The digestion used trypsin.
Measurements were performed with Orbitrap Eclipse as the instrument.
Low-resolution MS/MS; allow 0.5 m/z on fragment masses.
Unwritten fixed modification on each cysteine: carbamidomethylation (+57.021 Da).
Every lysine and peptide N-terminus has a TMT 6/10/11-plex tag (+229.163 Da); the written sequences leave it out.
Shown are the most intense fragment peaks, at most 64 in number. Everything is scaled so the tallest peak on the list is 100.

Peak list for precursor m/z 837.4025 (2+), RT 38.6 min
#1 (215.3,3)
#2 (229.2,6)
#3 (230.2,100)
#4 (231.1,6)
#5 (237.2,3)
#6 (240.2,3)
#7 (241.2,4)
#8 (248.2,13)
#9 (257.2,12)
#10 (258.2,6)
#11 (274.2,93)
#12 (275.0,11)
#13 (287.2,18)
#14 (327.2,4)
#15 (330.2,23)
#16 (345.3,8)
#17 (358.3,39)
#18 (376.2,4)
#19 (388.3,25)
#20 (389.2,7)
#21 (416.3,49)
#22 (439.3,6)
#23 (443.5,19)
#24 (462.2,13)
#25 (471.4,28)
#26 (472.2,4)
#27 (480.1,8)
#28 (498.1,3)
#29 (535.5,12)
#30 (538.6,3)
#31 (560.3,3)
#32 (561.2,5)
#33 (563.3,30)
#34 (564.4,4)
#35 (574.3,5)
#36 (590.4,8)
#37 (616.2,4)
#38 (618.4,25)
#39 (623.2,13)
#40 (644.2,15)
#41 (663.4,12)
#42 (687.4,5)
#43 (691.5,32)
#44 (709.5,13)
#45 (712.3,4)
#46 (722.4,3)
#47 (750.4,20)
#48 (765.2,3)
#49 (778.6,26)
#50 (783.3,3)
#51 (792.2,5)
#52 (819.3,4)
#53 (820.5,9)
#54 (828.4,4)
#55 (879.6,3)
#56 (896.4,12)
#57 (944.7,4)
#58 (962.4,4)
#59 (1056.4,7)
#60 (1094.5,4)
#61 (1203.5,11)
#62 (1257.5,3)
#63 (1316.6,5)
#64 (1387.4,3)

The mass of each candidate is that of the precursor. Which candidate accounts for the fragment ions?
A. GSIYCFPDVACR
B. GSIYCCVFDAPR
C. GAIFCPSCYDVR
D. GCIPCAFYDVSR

C fits best. Per candidate, the matched b and y ions number 2 for A, 2 for B, 14 for C and 3 for D.

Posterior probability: 0.99
Marked peaks: y2 274.2, b2 358.3, b3 471.4, b5 778.6, b4 618.4, a2 330.2, a5 750.4, b1 287.2, y2-NH3 257.2, y7 896.4, y9 1203.5, a4 590.4, y8 1056.4, y3 389.2, y10 1316.6, b3 isotope 472.2, precursor-H2O 2+ 828.4, b7 962.4, y5 712.3